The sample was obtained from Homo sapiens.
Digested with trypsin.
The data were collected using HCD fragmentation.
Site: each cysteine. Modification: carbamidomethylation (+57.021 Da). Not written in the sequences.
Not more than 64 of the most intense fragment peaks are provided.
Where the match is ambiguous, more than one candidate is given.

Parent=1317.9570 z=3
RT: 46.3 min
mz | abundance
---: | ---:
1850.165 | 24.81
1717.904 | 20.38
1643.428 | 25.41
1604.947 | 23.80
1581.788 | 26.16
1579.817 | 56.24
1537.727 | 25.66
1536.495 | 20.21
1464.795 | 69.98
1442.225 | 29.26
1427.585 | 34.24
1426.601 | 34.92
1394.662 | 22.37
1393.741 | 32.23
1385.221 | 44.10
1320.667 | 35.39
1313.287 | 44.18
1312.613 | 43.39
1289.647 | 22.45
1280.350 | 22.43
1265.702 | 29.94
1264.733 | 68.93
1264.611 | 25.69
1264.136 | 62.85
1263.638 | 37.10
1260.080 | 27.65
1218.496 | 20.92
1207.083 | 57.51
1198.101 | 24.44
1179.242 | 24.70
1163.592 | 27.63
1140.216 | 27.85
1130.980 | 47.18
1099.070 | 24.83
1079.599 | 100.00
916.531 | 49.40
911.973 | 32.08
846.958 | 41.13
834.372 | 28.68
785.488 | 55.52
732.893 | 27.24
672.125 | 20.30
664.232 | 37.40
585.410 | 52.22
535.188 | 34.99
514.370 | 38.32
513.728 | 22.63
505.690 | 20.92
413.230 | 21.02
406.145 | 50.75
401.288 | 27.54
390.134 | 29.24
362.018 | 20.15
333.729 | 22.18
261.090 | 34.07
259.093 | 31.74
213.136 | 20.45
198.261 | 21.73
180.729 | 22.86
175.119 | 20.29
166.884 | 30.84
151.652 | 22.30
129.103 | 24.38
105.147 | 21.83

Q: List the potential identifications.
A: [Gln->pyro-Glu]-QYMEEENYDKIISECSKEIDAEGKYMAEALLLR
Match confidence: 99%

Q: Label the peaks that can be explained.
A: 175.12: y(1), 259.09: int EE, 261.09: int ME, 390.13: int MEE, 401.29: y(3), 406.15: b(3), 514.37: y(4), 535.19: b(4), 585.41: y(5), 664.23: b(5), 732.89: y(13)^2+, 785.49: y(7), 846.96: y(15)^2+, 916.53: y(8), 1079.60: y(9), 1099.07: y(19)^2+, 1163.59: y(20)^2+, 1198.10: y(21)-H2O^2+, 1207.08: y(21)^2+, 1263.64: y(22)^2+, 1264.14: y(22)^2+ 13C, 1264.73: y(11), 1393.74: y(12), 1426.60: b(11), 1464.80: y(13), 1579.82: y(14)

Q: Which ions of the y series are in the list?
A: y1, y3, y4, y5, y7, y8, y9, y11, y12, y13, y14, y15, y19, y20, y21 and y22.